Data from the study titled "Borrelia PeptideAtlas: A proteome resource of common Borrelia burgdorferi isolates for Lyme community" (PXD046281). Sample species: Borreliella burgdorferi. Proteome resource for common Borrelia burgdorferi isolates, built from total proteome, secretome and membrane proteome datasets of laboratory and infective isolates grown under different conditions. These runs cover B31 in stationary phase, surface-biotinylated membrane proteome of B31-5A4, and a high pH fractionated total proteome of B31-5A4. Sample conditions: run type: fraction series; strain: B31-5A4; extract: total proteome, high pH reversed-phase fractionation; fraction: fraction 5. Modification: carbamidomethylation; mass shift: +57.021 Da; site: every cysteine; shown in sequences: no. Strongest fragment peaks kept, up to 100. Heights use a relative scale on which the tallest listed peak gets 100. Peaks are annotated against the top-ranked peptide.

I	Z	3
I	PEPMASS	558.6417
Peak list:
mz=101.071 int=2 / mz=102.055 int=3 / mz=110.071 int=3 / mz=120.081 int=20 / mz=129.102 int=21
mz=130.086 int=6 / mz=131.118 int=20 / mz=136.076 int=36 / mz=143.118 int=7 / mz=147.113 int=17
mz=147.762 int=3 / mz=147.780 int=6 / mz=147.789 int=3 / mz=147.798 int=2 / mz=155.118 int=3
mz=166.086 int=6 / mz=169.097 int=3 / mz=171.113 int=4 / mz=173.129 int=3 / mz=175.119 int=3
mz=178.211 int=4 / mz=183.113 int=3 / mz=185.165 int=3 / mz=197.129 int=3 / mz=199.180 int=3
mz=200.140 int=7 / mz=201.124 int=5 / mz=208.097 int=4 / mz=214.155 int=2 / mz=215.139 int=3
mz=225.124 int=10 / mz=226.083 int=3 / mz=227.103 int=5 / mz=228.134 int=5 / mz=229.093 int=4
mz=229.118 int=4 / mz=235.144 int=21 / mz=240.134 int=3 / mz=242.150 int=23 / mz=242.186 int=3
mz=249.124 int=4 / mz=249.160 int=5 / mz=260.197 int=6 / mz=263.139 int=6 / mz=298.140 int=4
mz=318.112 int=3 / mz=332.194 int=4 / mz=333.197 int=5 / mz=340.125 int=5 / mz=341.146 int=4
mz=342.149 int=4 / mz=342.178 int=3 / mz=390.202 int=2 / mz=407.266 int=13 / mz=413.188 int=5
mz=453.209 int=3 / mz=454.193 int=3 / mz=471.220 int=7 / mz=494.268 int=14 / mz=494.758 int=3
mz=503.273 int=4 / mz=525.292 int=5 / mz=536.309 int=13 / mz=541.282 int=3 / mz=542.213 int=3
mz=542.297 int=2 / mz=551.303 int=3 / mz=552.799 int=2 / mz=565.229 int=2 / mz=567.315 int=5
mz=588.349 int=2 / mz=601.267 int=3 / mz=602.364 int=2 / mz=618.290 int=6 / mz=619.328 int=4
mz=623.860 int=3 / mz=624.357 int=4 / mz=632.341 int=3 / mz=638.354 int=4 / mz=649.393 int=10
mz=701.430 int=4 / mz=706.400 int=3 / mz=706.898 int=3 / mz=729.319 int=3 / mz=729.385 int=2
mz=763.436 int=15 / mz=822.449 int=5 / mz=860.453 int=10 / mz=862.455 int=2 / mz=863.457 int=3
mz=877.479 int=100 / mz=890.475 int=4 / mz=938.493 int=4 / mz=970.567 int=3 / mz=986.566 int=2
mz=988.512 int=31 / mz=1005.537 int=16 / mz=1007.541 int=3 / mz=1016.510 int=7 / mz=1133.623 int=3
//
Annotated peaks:
* 147.113 = y1 +K
* 260.197 = y2 +L
* 407.266 = y3 +F
* 536.309 = y4 +E
* 649.393 = y5 +L
* 763.436 = y6 +N
* 129.102 = y1-H2O
* 130.086 = y1-NH3
* 242.186 = y2-H2O
* 102.055 = imm E
* 120.081 = imm F
Suggested sequence: (+42.01)-N(+0.98)KNEIIRNLEFLK (prob. 50%); or (+42.01)-NKN(+0.98)EIIRNLEFLK (prob. 25%); or (+42.01)-NKNEIIRN(+0.98)LEFLK (prob. 10%)